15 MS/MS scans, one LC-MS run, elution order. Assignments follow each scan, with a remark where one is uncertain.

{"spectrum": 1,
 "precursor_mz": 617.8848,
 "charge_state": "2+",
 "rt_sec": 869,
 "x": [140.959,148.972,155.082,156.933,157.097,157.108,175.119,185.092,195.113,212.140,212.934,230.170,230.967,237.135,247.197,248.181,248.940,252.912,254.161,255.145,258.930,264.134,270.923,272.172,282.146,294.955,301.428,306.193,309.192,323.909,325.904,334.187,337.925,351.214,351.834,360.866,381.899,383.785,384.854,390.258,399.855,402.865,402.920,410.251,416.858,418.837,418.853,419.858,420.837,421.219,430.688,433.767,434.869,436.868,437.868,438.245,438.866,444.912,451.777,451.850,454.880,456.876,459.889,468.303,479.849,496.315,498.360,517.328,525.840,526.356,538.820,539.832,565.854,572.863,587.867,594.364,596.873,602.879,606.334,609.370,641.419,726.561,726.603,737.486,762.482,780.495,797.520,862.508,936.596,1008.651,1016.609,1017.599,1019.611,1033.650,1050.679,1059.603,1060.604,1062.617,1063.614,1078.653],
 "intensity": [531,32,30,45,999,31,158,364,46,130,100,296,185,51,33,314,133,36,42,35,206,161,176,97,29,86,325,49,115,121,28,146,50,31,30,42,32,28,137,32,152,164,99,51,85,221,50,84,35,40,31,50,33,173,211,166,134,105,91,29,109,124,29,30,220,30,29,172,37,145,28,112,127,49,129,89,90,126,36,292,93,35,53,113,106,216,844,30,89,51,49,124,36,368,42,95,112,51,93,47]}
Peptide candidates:
1) SPPRPAK(+229.16)PR: 0.98
Modified residues: a TMT 6/10/11-plex tag on K7; Bond coverage: 6 of 8
Fragment annotation: 157.097 = a2; 797.520 = y5; 1033.650 = y7-NH3; 185.092 = b2; 230.170 = cleaved tag; 609.370 = prec-NH3(2+); 780.495 = y5-NH3; 517.328 = y7-NH3(2+); 438.245 = b4; 264.134 = b3-H2O; 175.119 = y1; 526.356 = int(PAK(+229.16)); 565.854 = y8-NH3(2+); 272.172 = y2; 936.596 = y6-NH3; 410.251 = a4; 1050.679 = y7; 254.161 = y2-H2O; 421.219 = b4-NH3; 525.840 = y7(2+); 606.334 = b6; 255.145 = y2-NH3; 351.214 = int(PPR); 157.108 = y1-H2O; 282.146 = b3

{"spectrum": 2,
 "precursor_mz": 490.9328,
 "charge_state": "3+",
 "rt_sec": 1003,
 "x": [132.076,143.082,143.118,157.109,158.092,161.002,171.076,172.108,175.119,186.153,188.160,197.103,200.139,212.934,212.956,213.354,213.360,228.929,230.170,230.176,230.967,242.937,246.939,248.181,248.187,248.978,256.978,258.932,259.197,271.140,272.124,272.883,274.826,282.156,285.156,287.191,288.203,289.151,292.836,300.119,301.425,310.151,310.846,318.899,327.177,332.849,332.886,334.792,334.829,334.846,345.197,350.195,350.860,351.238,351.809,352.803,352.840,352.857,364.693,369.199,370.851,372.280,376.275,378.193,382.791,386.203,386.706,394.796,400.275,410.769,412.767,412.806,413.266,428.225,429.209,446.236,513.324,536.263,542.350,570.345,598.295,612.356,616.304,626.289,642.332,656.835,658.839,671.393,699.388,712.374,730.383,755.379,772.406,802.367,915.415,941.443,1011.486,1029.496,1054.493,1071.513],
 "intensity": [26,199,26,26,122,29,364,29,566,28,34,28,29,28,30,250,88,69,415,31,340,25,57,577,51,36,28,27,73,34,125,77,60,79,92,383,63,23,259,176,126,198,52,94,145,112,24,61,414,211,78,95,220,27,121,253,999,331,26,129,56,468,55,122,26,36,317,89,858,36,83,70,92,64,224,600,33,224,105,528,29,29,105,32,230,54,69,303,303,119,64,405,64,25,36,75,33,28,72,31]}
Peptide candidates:
1) (+229.16)-GLP(+15.99)GEP(+15.99)GRP(+15.99)GTR: 0.75
2) another sequence or form: 0.25
Fragment annotation: 400.275 = b2; 446.236 = y4; 175.119 = y1; 570.345 = b4; 372.280 = a2; 230.170 = cleaved tag; 755.379 = y7-NH3; 287.191 = b1; 386.706 = y7(2+); 671.393 = a5; 699.388 = b5; 642.332 = y6-NH3; 429.209 = y4-NH3; 536.263 = y10(2+); 300.119 = int(P(+15.99)GE); 327.177 = int(P(+15.99)GR); 272.124 = int(P(+15.99)GT); 378.193 = y7-NH3(2+); 158.092 = y1-NH3; 542.350 = a4; 941.443 = y9-NH3; 259.197 = a1; 1054.493 = y10-NH3; 772.406 = y7; 428.225 = y4-H2O; 513.324 = b3; 626.289 = int(P(+15.99)GEP(+15.99)GR); 1071.513 = y10; 598.295 = int(P(+15.99)GRP(+15.99)GT); 157.109 = y1-H2O

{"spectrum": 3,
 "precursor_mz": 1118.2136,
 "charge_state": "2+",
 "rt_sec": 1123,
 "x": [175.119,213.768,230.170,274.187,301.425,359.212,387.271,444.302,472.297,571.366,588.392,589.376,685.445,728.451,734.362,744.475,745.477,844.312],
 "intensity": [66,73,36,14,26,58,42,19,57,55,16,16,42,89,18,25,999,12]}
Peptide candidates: no reliable match

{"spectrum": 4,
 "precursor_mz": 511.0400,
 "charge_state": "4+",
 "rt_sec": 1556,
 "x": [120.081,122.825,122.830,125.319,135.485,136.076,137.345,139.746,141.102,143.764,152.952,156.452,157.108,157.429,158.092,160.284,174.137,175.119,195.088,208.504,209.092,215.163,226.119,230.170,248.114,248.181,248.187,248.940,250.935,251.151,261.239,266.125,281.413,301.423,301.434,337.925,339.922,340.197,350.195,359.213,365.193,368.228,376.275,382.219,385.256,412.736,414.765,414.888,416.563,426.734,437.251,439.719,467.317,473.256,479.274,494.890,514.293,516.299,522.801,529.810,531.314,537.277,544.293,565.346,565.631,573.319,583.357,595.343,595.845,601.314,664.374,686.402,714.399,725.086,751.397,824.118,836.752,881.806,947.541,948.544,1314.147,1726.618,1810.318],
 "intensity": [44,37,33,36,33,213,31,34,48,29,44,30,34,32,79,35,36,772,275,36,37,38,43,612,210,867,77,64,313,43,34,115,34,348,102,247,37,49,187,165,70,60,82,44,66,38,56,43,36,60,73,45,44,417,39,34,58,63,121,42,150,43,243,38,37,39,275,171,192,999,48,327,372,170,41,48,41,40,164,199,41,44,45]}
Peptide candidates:
1) (+229.16)-ENAGLHGAPPQRPTPLR selected as M+1: 0.99
Modified residues: a TMT 6/10/11-plex tag on the N-terminus; Bond coverage: 10 of 16
Fragment annotation: 601.314 = b4; 175.119 = y1; 230.170 = cleaved tag; 473.256 = b2; 714.399 = b5; 686.402 = a5; 583.357 = y5; 544.293 = b3; 948.544 = y8-NH3 13C; 595.845 = y11(2+) 13C; 595.343 = y11(2+); 359.213 = b1; 947.541 = y8-NH3; 531.314 = y9(2+); 522.801 = y9-NH3(2+); 266.125 = int(HGA); 158.092 = y1-NH3; 365.193 = int(GLHG); 385.256 = y3; 516.299 = a3; 368.228 = y3-NH3; 382.219 = int(PQR); 226.119 = int(GAP); 573.319 = a4; 479.274 = int(PPQR); 565.346 = y5-H2O; 157.108 = y1-H2O

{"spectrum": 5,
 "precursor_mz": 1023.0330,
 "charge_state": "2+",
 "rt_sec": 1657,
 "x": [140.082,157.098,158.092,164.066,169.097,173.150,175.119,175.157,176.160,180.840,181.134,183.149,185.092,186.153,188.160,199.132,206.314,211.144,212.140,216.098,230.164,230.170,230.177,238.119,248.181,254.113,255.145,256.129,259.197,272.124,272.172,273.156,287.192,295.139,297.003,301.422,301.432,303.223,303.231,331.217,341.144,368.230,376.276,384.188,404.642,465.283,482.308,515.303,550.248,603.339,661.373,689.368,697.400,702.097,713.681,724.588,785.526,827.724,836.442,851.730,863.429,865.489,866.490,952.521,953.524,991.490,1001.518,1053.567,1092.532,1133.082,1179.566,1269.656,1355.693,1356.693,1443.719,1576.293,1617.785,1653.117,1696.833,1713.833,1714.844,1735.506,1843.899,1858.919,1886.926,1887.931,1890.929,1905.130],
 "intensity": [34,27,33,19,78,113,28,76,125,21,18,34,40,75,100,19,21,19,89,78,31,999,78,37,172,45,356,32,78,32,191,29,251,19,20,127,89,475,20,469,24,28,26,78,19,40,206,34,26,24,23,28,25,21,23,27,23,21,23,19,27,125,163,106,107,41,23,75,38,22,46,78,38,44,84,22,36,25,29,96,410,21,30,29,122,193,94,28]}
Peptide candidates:
1) (+229.16)-TPSSSSSQTSPASQPLPR selected as M+1: 0.99
Modified residues: a TMT 6/10/11-plex tag on the N-terminus; Bond coverage: 11 of 17
Fragment annotation: 230.170 = cleaved tag; 303.223 = a1; 331.217 = b1; 1714.844 = y17 13C; 255.145 = y2-NH3; 482.308 = y4; 272.172 = y2; 866.490 = y8 13C; 865.489 = y8; 953.524 = y9 13C; 952.521 = y9; 1713.833 = y17; 384.188 = int(PASQ); 1053.567 = y10; 1179.566 = b10; 254.113 = int(PSS-H2O); 1356.693 = y13 13C; 991.490 = b8; 465.283 = y4-NH3; 1092.532 = b9; 1355.693 = y13; 238.119 = int(SPA-H2O); 515.303 = b3; 158.092 = y1-NH3; 256.129 = int(SPA); 272.124 = int(PSS); 689.368 = b5; 175.119 = y1; 368.230 = y3-NH3; 863.429 = b7; 697.400 = y6; 661.373 = a5

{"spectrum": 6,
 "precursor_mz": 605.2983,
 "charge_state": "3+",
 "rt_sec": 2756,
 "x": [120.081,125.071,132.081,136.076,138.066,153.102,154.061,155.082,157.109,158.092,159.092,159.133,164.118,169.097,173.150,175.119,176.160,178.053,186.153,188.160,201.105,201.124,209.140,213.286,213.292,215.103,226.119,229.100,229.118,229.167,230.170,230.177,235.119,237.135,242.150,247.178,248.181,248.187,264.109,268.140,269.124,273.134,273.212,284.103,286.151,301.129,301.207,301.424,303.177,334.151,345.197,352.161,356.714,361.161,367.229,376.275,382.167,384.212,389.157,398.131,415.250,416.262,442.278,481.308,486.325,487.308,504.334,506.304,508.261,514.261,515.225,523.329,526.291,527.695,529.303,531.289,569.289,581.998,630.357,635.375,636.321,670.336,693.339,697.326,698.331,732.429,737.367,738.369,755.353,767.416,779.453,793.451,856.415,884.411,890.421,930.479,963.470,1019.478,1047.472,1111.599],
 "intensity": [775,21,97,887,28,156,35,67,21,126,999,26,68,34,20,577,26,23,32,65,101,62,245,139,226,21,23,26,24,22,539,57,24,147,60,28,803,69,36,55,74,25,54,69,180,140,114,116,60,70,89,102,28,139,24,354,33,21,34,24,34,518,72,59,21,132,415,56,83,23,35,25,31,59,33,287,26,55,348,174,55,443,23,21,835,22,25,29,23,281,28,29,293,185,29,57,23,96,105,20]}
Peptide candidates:
1) (+229.16)-AND(-18.01)GEWYHVDIQR: 0.85
2) another sequence or form: 0.15
Modified residues: a TMT 6/10/11-plex tag on the N-terminus and dehydration on D3; Bond coverage: 11 of 12
Fragment annotation: 159.092 = imm. W; 136.076 = imm. Y; 698.331 = b5; 175.119 = y1; 230.170 = cleaved tag; 416.262 = y3; 670.336 = a5; 630.357 = y5; 856.415 = a6; 531.289 = y4; 767.416 = y6; 209.140 = int(HV-CO); 884.411 = b6; 286.151 = y2-NH3; 237.135 = int(HV); 301.129 = int(YH); 158.092 = y1-NH3; 301.207 = b1; 1047.472 = b7; 352.161 = int(HVD); 1019.478 = a7; 201.124 = int(DI-CO); 242.150 = int(IQ); 303.177 = y2; 930.479 = y7; 273.212 = a1; 515.225 = int(YHVD); 415.250 = b2; 569.289 = b4; 273.134 = int(YH-CO); 229.118 = int(DI); 398.131 = int(ND(-18.01)GE); 514.261 = y4-NH3; 157.109 = y1-H2O; 384.212 = y6(2+); 215.103 = int(VD)

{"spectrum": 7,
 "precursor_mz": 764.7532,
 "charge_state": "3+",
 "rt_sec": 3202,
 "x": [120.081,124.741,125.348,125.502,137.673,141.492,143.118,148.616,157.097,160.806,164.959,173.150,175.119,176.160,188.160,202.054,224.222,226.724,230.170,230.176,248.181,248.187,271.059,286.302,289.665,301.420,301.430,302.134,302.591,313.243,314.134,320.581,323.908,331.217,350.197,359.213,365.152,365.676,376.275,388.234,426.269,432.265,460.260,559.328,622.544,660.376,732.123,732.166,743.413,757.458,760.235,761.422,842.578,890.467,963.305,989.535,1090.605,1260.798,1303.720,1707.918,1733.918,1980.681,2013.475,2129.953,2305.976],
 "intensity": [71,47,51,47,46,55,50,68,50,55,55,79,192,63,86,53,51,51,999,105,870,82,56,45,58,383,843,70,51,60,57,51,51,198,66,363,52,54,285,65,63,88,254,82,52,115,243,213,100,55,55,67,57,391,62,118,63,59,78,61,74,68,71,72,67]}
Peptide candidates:
1) (+229.16)-ETVTTEVVNLSN(+0.98)RNEK(+229.16): 0.90
Modified residues: a TMT 6/10/11-plex tag on the N-terminus, deamidation on N12 and a TMT 6/10/11-plex tag on K16; Bond coverage: 10 of 15
Fragment annotation: 230.170 = cleaved tag; 890.467 = b6; 359.213 = b1; 376.275 = y1; 460.260 = b2; 331.217 = a1; 989.535 = b7; 660.376 = b4; 743.413 = b5-H2O; 432.265 = a2; 559.328 = b3; 1303.720 = y9; 1733.918 = y13; 761.422 = b5; 388.234 = y4(2+); 1090.605 = y7; 426.269 = int(VVNL); 757.458 = y4-H2O

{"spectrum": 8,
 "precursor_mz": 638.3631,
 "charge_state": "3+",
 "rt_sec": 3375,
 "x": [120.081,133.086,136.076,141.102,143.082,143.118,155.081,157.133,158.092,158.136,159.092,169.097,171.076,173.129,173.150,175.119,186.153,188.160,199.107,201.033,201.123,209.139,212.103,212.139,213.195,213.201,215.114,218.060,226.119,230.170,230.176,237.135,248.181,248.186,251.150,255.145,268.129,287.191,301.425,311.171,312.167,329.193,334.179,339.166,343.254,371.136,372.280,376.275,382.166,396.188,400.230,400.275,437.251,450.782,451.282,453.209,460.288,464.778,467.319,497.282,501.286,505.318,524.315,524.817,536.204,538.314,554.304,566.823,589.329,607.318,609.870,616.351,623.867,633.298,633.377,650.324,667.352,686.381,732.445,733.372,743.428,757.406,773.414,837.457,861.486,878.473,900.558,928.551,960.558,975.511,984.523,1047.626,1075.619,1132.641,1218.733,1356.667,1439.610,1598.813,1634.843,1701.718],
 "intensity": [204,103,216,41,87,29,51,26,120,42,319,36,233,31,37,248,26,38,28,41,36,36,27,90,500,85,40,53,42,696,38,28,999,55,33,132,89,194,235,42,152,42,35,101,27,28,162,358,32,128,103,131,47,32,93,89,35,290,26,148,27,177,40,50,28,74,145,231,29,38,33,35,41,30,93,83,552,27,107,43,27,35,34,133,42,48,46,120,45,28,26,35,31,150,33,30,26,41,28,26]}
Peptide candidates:
1) (+229.16)-GLPGIDGRPGPIGPAGPR: 0.75
2) another sequence or form: 0.25
Fragment annotation: 230.170 = cleaved tag; 175.119 = y1; 566.823 = b10-NH3(2+); 287.191 = b1; 372.280 = a2; 312.167 = y3-NH3; 1132.641 = b10-NH3; 497.282 = y5; 554.304 = y6; 255.145 = y2-NH3; 400.275 = b2; 158.092 = y1-NH3; 400.230 = y4; 329.193 = y3; 226.119 = int(GPA); 861.486 = b17-NH3(2+); 1075.619 = b9-NH3

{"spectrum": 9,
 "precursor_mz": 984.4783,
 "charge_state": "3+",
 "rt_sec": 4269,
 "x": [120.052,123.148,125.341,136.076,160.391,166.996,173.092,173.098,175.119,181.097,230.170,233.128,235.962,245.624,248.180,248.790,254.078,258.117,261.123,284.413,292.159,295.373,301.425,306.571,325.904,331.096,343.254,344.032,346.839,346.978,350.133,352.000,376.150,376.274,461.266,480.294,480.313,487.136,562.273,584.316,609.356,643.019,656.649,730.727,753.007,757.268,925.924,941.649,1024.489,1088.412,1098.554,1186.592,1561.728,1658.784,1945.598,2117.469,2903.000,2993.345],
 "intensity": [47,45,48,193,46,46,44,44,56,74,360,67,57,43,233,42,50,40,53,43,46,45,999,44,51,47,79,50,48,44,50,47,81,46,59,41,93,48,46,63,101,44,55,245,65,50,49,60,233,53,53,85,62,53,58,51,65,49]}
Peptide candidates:
1) (+229.16)-LHEADNDPTAPPYDSIQIYGYEGR selected as M+1: 0.70
2) (+229.16)-LHEADNDPTAPPYDSIQ(+0.98)IYGYEGR: 0.05
3) another sequence or form: 0.25
Either deamidation, or the instrument picked a heavier isotope.
Fragment annotation (first sequence): 230.170 = cleaved tag; 1024.489 = b7; 136.076 = imm. Y; 609.356 = b3; 480.313 = b2; 343.254 = b1; 181.097 = y3(2+); 175.119 = y1; 1098.554 = y9

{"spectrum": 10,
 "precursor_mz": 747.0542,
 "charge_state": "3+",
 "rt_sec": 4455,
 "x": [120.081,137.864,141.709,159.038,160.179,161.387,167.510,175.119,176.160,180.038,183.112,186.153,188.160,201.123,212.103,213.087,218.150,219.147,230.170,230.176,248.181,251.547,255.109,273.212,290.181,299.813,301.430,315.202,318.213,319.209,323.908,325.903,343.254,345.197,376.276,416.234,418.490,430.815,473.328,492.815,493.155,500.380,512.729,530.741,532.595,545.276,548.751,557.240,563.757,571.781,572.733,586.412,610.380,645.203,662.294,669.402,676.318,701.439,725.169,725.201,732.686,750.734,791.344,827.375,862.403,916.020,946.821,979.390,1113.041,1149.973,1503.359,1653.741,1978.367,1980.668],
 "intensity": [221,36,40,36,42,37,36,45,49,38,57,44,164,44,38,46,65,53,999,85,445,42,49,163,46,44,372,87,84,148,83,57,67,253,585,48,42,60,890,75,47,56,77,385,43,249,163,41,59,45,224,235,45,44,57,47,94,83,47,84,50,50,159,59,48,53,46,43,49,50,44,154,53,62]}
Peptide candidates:
1) (+229.16)-DAEMDRNFDTLDLPK(+229.16) selected as M+1: 0.90
2) (+229.16)-DAEMDRN(+0.98)FDTLDLPK(+229.16): 0.10
Either deamidation, or the instrument picked a heavier isotope.
Modified residues: a TMT 6/10/11-plex tag on the N-terminus and a TMT 6/10/11-plex tag on K15; Bond coverage: 10 of 14
Fragment annotation (first sequence): 230.170 = cleaved tag; 473.328 = y2; 376.276 = y1; 345.197 = b1; 545.276 = b3; 586.412 = y3; 120.081 = imm. F; 791.344 = b5; 676.318 = b4; 701.439 = y4; 662.294 = b9(2+); 416.234 = b2

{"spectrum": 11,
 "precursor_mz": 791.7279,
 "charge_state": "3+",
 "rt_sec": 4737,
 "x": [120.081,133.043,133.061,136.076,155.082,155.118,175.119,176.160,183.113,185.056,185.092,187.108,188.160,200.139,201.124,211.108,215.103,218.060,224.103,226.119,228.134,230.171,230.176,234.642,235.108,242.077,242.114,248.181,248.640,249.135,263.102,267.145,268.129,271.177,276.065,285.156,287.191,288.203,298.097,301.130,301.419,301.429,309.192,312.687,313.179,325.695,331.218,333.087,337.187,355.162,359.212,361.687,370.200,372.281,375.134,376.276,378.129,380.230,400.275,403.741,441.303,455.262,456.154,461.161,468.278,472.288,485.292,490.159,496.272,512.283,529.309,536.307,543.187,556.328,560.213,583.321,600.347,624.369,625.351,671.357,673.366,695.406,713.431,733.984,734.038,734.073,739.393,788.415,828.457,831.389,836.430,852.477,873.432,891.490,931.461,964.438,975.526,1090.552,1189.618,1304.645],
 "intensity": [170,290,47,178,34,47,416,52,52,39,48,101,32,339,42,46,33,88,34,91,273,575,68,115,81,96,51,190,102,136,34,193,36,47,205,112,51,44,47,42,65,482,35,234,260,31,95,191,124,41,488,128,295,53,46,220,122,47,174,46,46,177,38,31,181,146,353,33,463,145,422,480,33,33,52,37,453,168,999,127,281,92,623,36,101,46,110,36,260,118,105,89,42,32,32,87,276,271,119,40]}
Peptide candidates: unassigned

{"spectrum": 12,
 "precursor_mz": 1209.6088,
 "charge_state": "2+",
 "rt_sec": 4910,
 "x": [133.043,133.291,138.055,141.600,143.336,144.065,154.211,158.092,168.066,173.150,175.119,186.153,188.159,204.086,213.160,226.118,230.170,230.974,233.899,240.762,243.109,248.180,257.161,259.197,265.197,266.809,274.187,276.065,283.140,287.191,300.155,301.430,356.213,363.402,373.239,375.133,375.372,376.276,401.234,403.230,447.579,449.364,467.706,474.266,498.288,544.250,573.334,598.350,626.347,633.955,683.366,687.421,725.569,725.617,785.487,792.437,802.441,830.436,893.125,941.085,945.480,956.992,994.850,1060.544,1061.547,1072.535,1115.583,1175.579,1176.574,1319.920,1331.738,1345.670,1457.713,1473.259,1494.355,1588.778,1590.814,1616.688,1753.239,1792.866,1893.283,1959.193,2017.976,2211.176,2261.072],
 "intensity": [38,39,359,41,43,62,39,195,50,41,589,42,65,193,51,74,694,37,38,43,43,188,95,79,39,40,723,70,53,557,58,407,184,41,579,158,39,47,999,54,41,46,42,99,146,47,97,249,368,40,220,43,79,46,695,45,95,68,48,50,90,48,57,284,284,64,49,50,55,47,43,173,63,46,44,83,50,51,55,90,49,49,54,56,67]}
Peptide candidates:
1) (+229.16)-GNPQGFNQGLDC(+57.02)DVIVAEVR selected as M+1: 0.80
2) (+229.16)-GNPQGFNQ(+0.98)GLDC(+57.02)DVIVAEVR: 0.10
3) another sequence or form: 0.10
Fragment annotation (first sequence): 401.234 = b2; 274.187 = y2; 785.487 = y7; 230.170 = cleaved tag; 175.119 = y1; 373.239 = a2; 287.191 = b1; 626.347 = b4; 1060.544 = y9; 1061.547 = y9 13C; 598.350 = a4; 683.366 = b5; 158.092 = y1-NH3; 1345.670 = y12; 375.133 = int(C(+57.02)DV); 498.288 = b3; 474.266 = y4; 573.334 = y5; 257.161 = y2-NH3; 802.441 = a6; 259.197 = a1; 226.118 = int(PQ); 276.065 = int(DC(+57.02)); 830.436 = b6; 1072.535 = b8; 300.155 = int(VAE); 1176.574 = y10 13C; 403.230 = y3; 283.140 = int(PQG); 213.160 = int(VI); 1175.579 = y10; 544.250 = int(PQGFN); 243.109 = int(NQ); 133.043 = imm. C(cam)

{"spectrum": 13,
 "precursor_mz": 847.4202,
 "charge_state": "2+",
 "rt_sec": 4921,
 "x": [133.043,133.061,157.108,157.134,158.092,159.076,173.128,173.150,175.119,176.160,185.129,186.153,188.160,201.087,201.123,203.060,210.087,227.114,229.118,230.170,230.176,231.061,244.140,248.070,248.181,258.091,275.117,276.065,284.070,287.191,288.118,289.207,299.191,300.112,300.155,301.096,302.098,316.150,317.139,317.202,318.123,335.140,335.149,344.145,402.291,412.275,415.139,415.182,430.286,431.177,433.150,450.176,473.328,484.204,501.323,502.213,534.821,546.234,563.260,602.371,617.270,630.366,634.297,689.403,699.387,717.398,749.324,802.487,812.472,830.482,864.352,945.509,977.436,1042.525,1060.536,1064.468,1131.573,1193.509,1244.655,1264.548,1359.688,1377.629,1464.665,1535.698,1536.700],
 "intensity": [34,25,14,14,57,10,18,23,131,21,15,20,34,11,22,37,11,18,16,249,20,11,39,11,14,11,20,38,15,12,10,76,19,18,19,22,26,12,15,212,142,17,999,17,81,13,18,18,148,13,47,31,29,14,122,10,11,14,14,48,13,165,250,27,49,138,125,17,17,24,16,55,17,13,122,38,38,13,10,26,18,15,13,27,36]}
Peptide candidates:
1) (+229.16)-SLAESIDDALN(+0.98)C(+57.02)R: 0.99
Modified residues: a TMT 6/10/11-plex tag on the N-terminus, deamidation on N11 and carbamidomethylation on C12; Bond coverage: 12 of 12
Fragment annotation: 335.149 = y2; 634.297 = y5; 230.170 = cleaved tag; 317.202 = b1; 630.366 = b4; 430.286 = b2; 318.123 = y2-NH3; 717.398 = b5; 175.119 = y1; 749.324 = y6; 1060.536 = b8; 501.323 = b3; 402.291 = a2; 289.207 = a1; 158.092 = y1-NH3; 945.509 = b7; 699.387 = b5-H2O; 602.371 = a4; 433.150 = y3-NH3; 276.065 = int(N(+0.98)C(+57.02)); 1064.468 = y9; 1131.573 = b9; 133.043 = imm. C(cam); 450.176 = y3; 473.328 = a3; 689.403 = a5; 302.098 = int(DDA); 1264.548 = y11; 830.482 = b6; 201.123 = int(SI); 300.155 = int(DAL); 415.182 = int(IDDA); 1359.688 = b11; 173.128 = int(SI-CO); 812.472 = b6-H2O; 344.145 = int(IDD); 802.487 = a6; 977.436 = y8; 229.118 = int(ID); 864.352 = y7; 185.129 = int(LA); 1377.629 = y12; 317.139 = y2-H2O; 563.260 = y4; 546.234 = y4-NH3; 157.134 = int(LA-CO); 157.108 = y1-H2O; 1042.525 = b8-H2O; 617.270 = y5-NH3; 1193.509 = y10; 431.177 = int(SIDD); 412.275 = b2-H2O; 316.150 = int(SID); 201.087 = int(AE); 231.061 = int(DD); 248.070 = int(N(+0.98)C(+57.02)-CO); 1244.655 = b10; 288.118 = int(AES)

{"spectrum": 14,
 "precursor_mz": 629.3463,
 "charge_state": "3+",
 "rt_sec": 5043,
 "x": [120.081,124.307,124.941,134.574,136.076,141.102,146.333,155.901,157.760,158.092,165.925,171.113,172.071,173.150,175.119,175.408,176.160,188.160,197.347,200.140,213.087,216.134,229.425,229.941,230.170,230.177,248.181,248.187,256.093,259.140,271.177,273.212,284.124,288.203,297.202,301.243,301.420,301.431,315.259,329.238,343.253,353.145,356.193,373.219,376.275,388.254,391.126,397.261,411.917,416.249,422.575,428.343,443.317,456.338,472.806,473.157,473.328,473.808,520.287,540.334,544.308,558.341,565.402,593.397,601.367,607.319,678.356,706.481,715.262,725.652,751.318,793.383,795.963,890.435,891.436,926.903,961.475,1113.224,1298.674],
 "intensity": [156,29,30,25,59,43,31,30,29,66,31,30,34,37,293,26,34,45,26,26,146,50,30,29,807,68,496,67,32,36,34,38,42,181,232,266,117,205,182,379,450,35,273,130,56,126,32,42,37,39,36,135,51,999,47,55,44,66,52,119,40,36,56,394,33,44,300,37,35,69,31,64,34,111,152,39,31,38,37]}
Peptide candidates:
1) (+229.16)-LIHLSMAPDASFPTR selected as M+1: 0.99
Modified residues: a TMT 6/10/11-plex tag on the N-terminus; Bond coverage: 13 of 14
Fragment annotation: 456.338 = b2; 230.170 = cleaved tag; 343.253 = b1; 593.397 = b3; 678.356 = y6; 175.119 = y1; 356.193 = y3-NH3; 297.202 = b3(2+); 315.259 = a1; 120.081 = imm. F; 891.436 = y8 13C; 213.087 = int(PD); 428.343 = a2; 373.219 = y3; 388.254 = b5-H2O(2+); 890.435 = y8; 158.092 = y1-NH3; 793.383 = y7; 565.402 = a3; 520.287 = y4; 607.319 = y5; 284.124 = int(APD); 397.261 = b5(2+); 706.481 = b4; 259.140 = y2-NH3; 961.475 = y9

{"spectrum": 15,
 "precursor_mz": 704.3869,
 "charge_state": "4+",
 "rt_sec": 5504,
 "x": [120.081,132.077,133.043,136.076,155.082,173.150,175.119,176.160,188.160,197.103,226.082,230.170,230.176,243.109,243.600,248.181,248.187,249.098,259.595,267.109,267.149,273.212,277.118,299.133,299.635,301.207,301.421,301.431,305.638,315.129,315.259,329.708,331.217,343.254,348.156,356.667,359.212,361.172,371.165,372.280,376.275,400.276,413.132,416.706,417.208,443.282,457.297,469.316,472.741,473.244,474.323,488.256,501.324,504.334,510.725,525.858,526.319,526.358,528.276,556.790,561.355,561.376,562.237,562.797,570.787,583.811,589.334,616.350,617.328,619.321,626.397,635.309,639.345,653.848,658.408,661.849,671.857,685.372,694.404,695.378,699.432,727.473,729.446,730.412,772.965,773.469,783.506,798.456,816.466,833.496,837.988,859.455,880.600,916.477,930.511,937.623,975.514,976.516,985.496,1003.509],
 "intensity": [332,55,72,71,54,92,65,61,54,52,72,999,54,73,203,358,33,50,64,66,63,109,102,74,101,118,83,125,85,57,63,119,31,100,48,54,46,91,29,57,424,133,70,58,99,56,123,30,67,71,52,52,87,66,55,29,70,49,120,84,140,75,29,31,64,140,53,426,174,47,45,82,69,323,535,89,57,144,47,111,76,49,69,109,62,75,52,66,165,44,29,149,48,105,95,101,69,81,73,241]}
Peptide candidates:
1) (+229.16)-INC(+57.02)LEGSHEFFEAIGFK(+229.16)K(+229.16) selected as M+1: 0.99
Modified residues: a TMT 6/10/11-plex tag on the N-terminus, carbamidomethylation on C3, a TMT 6/10/11-plex tag on K17 and a TMT 6/10/11-plex tag on K18; Bond coverage: 15 of 17
Fragment annotation: 230.170 = cleaved tag; 376.275 = y1; 120.081 = imm. F; 1003.509 = b7; 617.328 = b3; 859.455 = b5; 457.297 = b2; 695.378 = y14(3+); 730.412 = b4; 916.477 = b6; 937.623 = y4; 343.254 = b1; 635.309 = b9(2+); 976.516 = a7 13C; 699.432 = y8(2+); 773.469 = y9(2+) 13C; 561.376 = y6(2+); 985.496 = b7-H2O; 133.043 = imm. C(cam); 975.514 = a7; 570.787 = b8(2+); 315.259 = a1; 772.965 = y9(2+); 589.334 = a3; 526.358 = y5(2+) 13C; 880.600 = y3; 348.156 = int(FEA); 469.316 = y4(2+); 525.858 = y5(2+)

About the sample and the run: Organism(s): Mus musculus. Hippocampus extracted with RIPA; insoluble pellet in 8 M urea/2% SDS, in-gel digestion, TMT labeling, basic pH RP-HPLC into 80 fractions, 2.5 h C18 nanoLC gradient, Q Exactive HF data-dependent MS/MS. Sample conditions: run type: fraction series; material: hippocampus; time: 12 months of age; extract: RIPA-insoluble fraction (8 M urea, 2% SDS); tmt mix: wild type and N40K transgenic; fraction: 30. Digested with trypsin. Instrument: Q Exactive HF, HCD.